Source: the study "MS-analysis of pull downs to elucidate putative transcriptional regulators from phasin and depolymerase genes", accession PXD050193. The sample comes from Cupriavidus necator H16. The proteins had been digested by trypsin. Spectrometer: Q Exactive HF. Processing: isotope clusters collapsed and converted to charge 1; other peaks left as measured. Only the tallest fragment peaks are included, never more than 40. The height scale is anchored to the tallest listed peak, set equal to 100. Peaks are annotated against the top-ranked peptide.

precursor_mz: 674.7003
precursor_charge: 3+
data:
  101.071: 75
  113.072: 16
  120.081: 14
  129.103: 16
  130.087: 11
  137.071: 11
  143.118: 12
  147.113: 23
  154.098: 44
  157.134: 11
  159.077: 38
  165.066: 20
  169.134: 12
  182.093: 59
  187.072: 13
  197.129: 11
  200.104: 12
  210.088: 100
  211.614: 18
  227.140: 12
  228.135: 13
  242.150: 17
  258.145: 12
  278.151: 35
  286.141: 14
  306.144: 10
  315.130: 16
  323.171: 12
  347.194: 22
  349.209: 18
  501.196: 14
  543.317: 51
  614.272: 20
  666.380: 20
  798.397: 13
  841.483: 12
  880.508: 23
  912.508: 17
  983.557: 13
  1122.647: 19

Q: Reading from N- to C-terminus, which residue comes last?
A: K, lysine.

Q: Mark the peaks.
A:
147.11 → y1 +K
347.19 → y3 +AE
543.32 → y5 +PV
841.48 → y8 +AVQ
912.51 → y9 +A
983.56 → y10 +A
187.07 → b2 +DA
315.13 → b3 +Q
501.20 → b4 +E(cam)
614.27 → b5 +L
798.40 → b7 +LA
129.10 → y1-H2O
130.09 → y1-NH3
258.15 → y2-H2O
159.08 → a2
242.15 → internal AAV
101.07 → Imm-Q

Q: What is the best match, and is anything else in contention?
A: DAQE(cam)LLAIQAAAVQPVAEK (90%)